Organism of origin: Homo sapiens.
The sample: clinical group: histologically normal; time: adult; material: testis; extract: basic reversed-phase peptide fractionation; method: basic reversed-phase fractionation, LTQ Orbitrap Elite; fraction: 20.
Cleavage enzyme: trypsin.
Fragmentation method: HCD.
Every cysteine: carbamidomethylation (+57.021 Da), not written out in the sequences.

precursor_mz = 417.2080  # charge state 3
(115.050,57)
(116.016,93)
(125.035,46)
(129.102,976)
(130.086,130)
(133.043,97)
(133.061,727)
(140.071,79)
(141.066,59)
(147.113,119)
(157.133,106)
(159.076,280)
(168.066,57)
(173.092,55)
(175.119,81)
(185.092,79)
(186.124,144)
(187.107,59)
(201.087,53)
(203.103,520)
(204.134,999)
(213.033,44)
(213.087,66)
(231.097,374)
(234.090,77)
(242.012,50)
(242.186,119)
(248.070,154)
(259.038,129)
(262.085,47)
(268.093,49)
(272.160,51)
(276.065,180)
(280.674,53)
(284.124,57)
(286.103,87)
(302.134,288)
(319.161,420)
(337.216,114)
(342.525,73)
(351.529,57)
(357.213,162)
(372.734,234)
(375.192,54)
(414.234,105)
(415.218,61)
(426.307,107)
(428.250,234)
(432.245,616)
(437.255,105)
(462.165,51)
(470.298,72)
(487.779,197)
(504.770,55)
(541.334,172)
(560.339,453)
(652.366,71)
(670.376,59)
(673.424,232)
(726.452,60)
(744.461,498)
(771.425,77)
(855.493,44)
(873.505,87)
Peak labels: y2 (204.134) | y1-H2O (129.102) | y4 (432.245) | int(TE-CO) (203.103) | y7 (744.461) | y5 (560.339) | y3 (319.161) | int(TE) (231.097) | y3-NH3 (302.134) | y7^2+ (372.734) | y8-H2O^2+ (428.250) | y6 (673.424) | y9^2+ (487.779) | b2 (276.065) | int(KLD) (357.213) | a2 (248.070) | y2-H2O (186.124) | y1-NH3 (130.086) | int(LK) (242.186) | y1 (147.113) | y6^2+ (337.216) | int(ALKL) (426.307) | y8^2+ (437.255) | y4-H2O (414.234) | imm(C(cam)) (133.043) | y8 (873.505) | int(CT-CO) (234.090) | int(LKLD) (470.298) | int(TE-H2O) (213.087) | y4-NH3 (415.218) | y7-H2O (726.452) | y2-NH3 (187.107) | int(EA-CO) (173.092) | int(EA) (201.087) | y5^2+ (280.674) | y5-NH3^2+ (272.160) | int(CTEA) (462.165) | int(CT) (262.085) | y8-H2O (855.493)
Peptide candidates:
- DCTEALKLDGK	0.99
PTMs: only the fixed ones
Mass error: +0.1 ppm
Matched intensity: 76%
Backbone bonds with an ion: 9 of 10
Source protein: Mitochondrial import receptor subunit TOM34 (TOMM34, Q15785)
Residues: 249-259
Measured neutral mass: 1248.602 Da